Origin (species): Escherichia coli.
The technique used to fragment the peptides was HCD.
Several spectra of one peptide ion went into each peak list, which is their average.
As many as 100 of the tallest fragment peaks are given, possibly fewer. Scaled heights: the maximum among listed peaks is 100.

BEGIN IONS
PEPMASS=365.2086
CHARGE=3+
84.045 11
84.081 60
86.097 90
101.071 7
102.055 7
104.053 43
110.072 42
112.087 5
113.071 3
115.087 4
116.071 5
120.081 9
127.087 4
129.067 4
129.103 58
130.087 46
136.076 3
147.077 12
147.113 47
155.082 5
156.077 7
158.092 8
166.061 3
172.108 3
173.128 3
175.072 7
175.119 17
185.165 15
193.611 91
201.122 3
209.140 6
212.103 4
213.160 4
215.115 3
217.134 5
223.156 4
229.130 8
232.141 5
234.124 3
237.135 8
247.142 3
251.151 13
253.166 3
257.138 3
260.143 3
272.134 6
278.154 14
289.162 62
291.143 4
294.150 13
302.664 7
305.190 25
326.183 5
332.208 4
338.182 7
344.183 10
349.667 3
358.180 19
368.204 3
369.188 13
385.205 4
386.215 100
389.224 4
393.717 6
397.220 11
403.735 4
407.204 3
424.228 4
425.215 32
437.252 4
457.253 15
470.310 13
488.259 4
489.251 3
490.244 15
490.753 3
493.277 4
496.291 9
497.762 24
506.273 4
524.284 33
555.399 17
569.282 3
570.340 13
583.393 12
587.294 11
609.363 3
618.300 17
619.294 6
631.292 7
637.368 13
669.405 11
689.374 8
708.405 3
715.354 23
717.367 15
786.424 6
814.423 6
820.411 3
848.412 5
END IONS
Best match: SSLHVLAPGGR (99%)
Mods: none; Molecular formula: C47H80N16O14; Theoretical neutral mass: 1092.6040 Da; Share of listed intensity explained: 51%; Order not shown by the fragments: none
Fragment assignments: y4 at 386.22, y4 2+ at 193.61, immonium L/I at 86.10, y3 at 289.16, immonium H at 110.07, b5 at 524.28, b4 at 425.22, y1 at 175.12, int(VL-CO) at 185.17, y5 at 457.25, y4-NH3 at 369.19, y6 at 570.34, int(LH) at 251.15, b6 at 637.37, a2 at 147.08, y7 at 669.41, a4 at 397.22, a5 at 496.29, int(HV) at 237.14, y5 2+ at 229.13, y1-NH3 at 158.09, b2 at 175.07, int(SLH) at 338.18, y3-NH3 at 272.13, int(HV-CO) at 209.14, int(PG) at 155.08, immonium R-NH3 at 112.09, y2 at 232.14, y8 2+ at 403.74, int(SLHV) at 437.25, int(VL) at 213.16, b5-H2O at 506.27, int(PG-CO) at 127.09, int(LH-CO) at 223.16, int(PGG) at 212.10, int(SL) at 201.12, int(SL-CO) at 173.13, y4-H2O at 368.20, b4-H2O at 407.20, y2-NH3 at 215.12, b7 at 708.41